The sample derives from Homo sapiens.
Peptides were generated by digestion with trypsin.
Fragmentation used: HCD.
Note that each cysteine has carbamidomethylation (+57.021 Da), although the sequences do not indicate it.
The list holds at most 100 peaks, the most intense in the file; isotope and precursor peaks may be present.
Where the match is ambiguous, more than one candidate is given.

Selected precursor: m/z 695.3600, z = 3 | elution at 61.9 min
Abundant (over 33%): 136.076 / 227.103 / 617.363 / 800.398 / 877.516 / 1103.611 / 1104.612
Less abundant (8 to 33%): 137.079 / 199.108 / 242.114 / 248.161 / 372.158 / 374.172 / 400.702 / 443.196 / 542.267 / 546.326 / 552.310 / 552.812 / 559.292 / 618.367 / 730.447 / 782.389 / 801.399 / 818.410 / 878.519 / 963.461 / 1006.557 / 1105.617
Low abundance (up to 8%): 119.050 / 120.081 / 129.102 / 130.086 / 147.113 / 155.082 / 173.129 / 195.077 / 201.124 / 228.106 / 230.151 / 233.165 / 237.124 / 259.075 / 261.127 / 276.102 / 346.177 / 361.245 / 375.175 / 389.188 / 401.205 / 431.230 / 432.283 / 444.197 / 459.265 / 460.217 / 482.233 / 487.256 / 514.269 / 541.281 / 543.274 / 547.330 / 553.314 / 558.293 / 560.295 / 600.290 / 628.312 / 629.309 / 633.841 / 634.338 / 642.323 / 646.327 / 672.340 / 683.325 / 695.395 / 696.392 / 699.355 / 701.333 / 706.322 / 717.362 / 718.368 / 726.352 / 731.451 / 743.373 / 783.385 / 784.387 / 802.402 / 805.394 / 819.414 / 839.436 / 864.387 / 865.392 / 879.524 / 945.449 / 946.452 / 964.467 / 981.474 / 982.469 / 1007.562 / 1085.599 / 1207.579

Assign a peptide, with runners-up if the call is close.
QM(+15.99)LAVSATYPEFLANALTK
Chance of being right: 99%

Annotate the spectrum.
immonium Y (136.076); y10 (1103.611); y6 (617.363); PE internal (227.103); y8 (877.516); b8-H2O (800.398); y10 13C (1104.612); y10++ (552.310); y7 (730.447); b4-NH3 (443.196); PE-CO internal (199.108); y10++ 13C (552.812); PEF internal (374.172); y5 (546.326); b8-H2O 13C (801.399); y2 (248.161); y8 13C (878.519); b5 (559.292); y6 13C (618.367); y9 (1006.557); b8 (818.410); b5-NH3 (542.267); b9-H2O (963.461); b3-NH3 (372.158); y10 13C2 (1105.617); immonium Y 13C (137.079); immonium F (120.081); y7 13C (731.451); y4 (432.283); y1 (147.113); b7 (717.362); b9 (981.474); y9 13C (1007.562); y10++ 13C2 (553.314); y3 (361.245); b5 13C (560.295); b6-H2O (628.312); b8 13C (819.414); y5 13C (547.330); b5-H2O (541.281); PEFL internal (487.256); b9-H2O 13C (964.467); PE internal 13C (228.106); b8-H2O 13C2 (802.402); y1-H2O (129.102); b5-NH3 13C (543.274); b6 (646.327); y8 13C2 (879.524); b2-NH3 (259.075); b4-NH3 13C (444.197); y1-NH3 (130.086); y2-H2O (230.151); PEF internal 13C (375.175); y11++ (633.841); M(+15.99)L internal (261.127); b9 13C (982.469); PEFLAN internal (672.340); b2 (276.102); b7 13C (718.368); M(+15.99)LAV internal (431.230); y11++ 13C (634.338); PEFLA internal (558.293); b7-H2O (699.355); b11 (1207.579); b3 (389.188); y10-H2O (1085.599)